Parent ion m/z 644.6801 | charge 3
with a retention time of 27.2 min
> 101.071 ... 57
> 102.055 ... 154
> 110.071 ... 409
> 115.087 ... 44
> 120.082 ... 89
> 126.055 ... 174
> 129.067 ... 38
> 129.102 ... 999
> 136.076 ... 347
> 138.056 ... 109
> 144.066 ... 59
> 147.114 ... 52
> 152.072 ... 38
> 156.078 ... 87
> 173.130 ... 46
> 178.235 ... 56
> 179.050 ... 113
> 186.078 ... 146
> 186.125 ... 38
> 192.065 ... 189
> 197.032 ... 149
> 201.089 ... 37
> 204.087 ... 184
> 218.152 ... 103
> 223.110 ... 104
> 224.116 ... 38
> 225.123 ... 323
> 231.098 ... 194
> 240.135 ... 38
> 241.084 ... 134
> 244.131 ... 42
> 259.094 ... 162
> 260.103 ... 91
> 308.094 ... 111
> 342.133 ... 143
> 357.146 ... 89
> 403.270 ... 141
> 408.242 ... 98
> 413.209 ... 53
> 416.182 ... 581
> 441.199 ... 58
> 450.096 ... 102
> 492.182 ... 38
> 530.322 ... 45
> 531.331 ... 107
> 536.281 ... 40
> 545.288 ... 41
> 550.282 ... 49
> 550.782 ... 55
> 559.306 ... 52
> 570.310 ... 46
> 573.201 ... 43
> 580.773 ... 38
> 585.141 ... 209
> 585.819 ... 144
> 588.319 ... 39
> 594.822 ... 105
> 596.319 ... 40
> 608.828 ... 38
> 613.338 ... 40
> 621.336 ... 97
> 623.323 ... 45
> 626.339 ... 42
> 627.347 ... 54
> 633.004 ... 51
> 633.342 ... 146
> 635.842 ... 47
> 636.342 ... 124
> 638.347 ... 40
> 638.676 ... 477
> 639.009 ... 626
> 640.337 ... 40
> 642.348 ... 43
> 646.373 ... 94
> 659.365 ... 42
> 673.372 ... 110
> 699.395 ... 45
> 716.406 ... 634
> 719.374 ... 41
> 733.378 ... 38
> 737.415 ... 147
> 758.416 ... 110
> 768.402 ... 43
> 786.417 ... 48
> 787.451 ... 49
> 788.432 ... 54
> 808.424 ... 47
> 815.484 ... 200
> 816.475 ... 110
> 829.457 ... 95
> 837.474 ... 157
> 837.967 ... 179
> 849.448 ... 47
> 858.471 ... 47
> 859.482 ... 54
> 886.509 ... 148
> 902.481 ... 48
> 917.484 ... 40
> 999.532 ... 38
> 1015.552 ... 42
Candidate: EETVKKAMEAVANQGKAK (near certain)
Mods: none | Elemental formula: C81H142N24O28S | Error: +2.0 ppm | Intensity explained: 44% | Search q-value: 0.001 | Stretches of unproven order: T3-V4, K6-M8, A12-N13, G15-K16
Identified fragments: {"147.11": "y1", "218.15": "y2", "403.27": "y4", "531.33": "y5", "716.41": "y7", "815.48": "y8", "408.24": "y8^2+", "886.51": "y9", "1015.55": "y10", "673.37": "y13^2+", "737.42": "y14^2+", "837.47": "y16^2+", "259.09": "b2", "917.48": "b8", "608.83": "b11^2+", "129.10": "y1-H2O", "699.40": "y7-NH3", "241.08": "b2-H2O", "342.13": "b3-H2O", "441.20": "b4-H2O", "550.28": "b10-H2O^2+", "550.78": "b10-NH3^2+", "849.45": "b16-NH3^2+", "102.06": "a1", "231.10": "a2", "638.68": "precursor-H2O^3+", "639.01": "precursor-NH3^3+", "101.07": "immonium Q"}

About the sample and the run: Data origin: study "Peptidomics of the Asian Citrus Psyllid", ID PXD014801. The sample was sourced from Diaphorina citri. Proteolytic digestion was not part of the sample preparation. Mass spectrometer: Orbitrap Fusion Lumos.